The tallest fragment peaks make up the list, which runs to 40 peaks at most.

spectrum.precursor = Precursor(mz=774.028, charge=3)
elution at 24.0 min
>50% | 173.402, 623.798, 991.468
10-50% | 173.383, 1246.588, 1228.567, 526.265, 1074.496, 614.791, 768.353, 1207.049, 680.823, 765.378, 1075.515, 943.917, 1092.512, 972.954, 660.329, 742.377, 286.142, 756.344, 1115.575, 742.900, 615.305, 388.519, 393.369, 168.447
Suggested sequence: LSASGPSTC[Carbamidomethyl]VNPGTGSNQC[Carbamidomethyl]GAGIK (60%)
Observed mass: 2319.062 Da
Interpreted peaks:
286.14: int(PST)
614.79: y13-H2O++
623.80: y13++
680.82: y14++
768.35: prec-NH3+++
991.47: y10
1074.50: b11
1092.51: y11
1228.57: b13
1246.59: y13

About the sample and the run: Source organism: Ferrimicrobium acidiphilum DSM 19497. Protein cleavage by trypsin. Spectra were acquired by HCD fragmentation; the instrument was Orbitrap Fusion.